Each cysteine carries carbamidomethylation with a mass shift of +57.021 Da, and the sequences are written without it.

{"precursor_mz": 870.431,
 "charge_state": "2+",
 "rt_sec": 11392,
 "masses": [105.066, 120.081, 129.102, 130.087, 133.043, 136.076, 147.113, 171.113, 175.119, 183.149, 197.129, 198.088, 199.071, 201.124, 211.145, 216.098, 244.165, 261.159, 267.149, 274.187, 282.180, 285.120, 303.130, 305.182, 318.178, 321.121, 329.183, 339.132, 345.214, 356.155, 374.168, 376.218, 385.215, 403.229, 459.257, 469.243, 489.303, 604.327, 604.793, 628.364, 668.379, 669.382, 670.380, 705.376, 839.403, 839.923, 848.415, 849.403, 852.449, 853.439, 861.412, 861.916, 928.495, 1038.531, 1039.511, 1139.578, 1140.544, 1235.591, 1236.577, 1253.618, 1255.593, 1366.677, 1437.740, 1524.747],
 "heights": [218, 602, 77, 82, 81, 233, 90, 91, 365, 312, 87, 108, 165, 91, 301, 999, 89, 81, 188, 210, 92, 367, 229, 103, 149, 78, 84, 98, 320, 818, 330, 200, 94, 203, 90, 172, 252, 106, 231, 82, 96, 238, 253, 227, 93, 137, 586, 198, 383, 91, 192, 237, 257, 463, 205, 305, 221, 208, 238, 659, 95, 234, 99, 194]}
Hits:
- SQSAINTWFTDLAGTK (high)
PTMs: none | Calculated mass: 1738.8526 Da | Backbone bonds with an ion: 13 of 15 | Protein match: Mediator of RNA polymerase II transcription subunit 12 (MED12, Q93074) | Residues: 109-124 | Measured neutral mass: 1738.847 Da
Marked peaks: 120.081 is imm(F) | 129.102 is y(1)-H2O | 130.087 is y(1)-NH3 | 147.113 is y(1) | 198.088 is b(2)-H2O | 199.071 is b(2)-NH3 | 216.098 is b(2) | 285.120 is b(3)-H2O | 303.130 is b(3) | 305.182 is y(3) | 329.183 is internal INT | 356.155 is b(4)-H2O | 374.168 is b(4) | 376.218 is y(4) | 469.243 is b(5)-H2O | 489.303 is y(5) | 604.327 is y(6) | 705.376 is y(7) | 852.449 is y(8) | 861.916 is p-NH3++ | 1038.531 is y(9) | 1139.578 is y(10) | 1235.591 is y(11)-H2O | 1236.577 is y(11)-NH3 | 1253.618 is y(11) | 1366.677 is y(12) | 1437.740 is y(13) | 1524.747 is y(14)

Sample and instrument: Biological source: Homo sapiens. The protease here was trypsin. Precursors were fragmented using HCD.